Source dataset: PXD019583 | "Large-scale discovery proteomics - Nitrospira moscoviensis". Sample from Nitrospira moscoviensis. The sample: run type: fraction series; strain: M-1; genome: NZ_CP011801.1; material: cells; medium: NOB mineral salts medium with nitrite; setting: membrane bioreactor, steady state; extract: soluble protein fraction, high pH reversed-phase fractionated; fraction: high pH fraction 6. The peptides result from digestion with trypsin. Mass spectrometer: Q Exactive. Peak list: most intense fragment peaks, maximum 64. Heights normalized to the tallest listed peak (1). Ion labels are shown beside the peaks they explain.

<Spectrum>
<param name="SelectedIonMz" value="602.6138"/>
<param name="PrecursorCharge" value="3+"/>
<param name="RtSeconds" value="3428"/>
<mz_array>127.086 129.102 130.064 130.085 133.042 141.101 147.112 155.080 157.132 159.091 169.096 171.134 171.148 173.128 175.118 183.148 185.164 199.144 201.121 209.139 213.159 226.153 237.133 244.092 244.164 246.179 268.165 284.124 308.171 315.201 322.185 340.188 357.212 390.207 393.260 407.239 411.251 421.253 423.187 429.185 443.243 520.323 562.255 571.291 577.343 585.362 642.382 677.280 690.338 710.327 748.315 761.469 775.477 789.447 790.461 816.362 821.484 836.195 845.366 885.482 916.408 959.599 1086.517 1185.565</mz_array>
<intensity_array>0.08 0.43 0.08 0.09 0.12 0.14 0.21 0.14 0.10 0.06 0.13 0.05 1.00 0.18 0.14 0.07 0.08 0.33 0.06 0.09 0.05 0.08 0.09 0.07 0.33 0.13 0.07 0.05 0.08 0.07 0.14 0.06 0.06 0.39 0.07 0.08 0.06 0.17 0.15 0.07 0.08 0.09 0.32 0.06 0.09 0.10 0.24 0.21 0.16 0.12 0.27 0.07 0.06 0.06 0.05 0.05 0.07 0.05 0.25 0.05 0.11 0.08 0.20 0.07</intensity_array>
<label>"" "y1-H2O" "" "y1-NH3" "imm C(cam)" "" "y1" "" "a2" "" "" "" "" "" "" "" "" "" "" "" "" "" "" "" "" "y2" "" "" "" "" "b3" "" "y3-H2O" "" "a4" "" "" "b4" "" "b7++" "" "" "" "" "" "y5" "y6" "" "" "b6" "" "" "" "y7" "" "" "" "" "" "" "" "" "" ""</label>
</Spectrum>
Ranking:
1. AIHVC(cam)EM(ox)C(cam)FGPLEVK: very strong
Precursor error: -6.3 ppm
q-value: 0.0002
Taxon: Nitrospira moscoviensis
Precursor neutral mass: 1804.820 Da
Residues the ladder does not order: A1-H3, C5-E6, P11-E13